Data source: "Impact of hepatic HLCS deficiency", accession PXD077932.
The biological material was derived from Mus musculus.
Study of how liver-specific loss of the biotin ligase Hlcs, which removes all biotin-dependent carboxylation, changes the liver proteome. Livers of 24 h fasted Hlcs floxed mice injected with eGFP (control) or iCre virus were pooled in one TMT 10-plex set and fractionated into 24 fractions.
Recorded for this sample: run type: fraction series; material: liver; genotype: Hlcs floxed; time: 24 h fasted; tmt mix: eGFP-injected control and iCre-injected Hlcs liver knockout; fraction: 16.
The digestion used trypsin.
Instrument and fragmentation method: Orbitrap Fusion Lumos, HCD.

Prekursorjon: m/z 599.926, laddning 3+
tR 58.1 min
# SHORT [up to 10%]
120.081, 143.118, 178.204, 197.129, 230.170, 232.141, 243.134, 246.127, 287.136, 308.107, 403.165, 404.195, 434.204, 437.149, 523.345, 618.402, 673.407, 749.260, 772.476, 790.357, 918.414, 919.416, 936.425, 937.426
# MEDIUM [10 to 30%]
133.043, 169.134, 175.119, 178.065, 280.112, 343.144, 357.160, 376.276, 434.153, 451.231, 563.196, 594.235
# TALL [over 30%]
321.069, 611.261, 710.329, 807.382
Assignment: C[+57.0215]C[+57.0215]LEEGLEPVC[+57.0215]FER
Confidence: 0.99
Monoisotopic mass: 1796.7532 Da | Bond coverage: 10 of 13 | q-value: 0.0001 | Organism: Mus musculus | Stretches of unproven order: E5-G6, F12-E13
Marked peaks: 175.119 [y1] | 451.231 [y3] | 611.261 [y4] | 710.329 [y5] | 807.382 [y6] | 404.195 [y6 2+] | 936.425 [y7] | 321.069 [b2] | 434.153 [b3] | 563.196 [b4] | 749.260 [b6] | 287.136 [y2-NH3] | 434.204 [y3-NH3] | 594.235 [y4-NH3] | 790.357 [y6-NH3] | 918.414 [y7-H2O] | 133.043 [a1] | 169.134 [int. PV-CO] | 197.129 [int. PV] | 243.134 [int. LE] | 280.112 [int. C[+57.0215]F-CO] | 308.107 [int. C[+57.0215]F] | 357.160 [int. PVC[+57.0215]] | 403.165 [int. C[+57.0215]LE] | 437.149 [int. C[+57.0215]FE] | 120.081 [immonium F] | 919.416 [y7-H2O isotope] | 937.426 [y7 isotope]